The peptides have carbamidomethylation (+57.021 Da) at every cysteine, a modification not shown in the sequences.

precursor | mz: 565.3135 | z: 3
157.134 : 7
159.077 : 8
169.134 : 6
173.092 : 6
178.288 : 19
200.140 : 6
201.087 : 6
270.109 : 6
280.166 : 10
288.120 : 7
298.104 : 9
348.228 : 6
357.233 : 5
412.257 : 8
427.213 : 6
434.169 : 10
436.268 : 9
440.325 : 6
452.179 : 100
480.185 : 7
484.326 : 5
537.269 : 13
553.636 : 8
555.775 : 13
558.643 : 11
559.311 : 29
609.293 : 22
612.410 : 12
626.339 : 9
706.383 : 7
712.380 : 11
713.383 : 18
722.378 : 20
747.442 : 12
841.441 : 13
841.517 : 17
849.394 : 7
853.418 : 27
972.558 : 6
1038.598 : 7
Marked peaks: y5 at 609.293; y6 at 722.378; y7 at 853.418; y7 2+ at 427.213; b4 at 440.325; b6 at 612.410; b7 2+ at 357.233; b8 at 841.517; b9 at 972.558; b7-H2O 2+ at 348.228; b8-H2O 2+ at 412.257; p-H2O 3+ at 559.311
First choice: KVVITATQMLDSM(ox)IK (confidence 0.90)
Chemical formula: C73H132N18O23S2 | Calculated monoisotopic mass: 1692.9154 Da | Error: +1.9 ppm | Backbone bonds with an ion: 6 of 14 | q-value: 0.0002 | Source protein: Pyruvate kinase I (pykF, P0AD62) | Position in protein: 272-286 | Protein's organism: Escherichia coli | Measured neutral mass: 1692.919 Da

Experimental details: Organism of origin: Escherichia coli. Conditions of this sample: fraction: peptide SEC fraction 9. Proteolysis was carried out with trypsin. Setup: Orbitrap Fusion Lumos, HCD.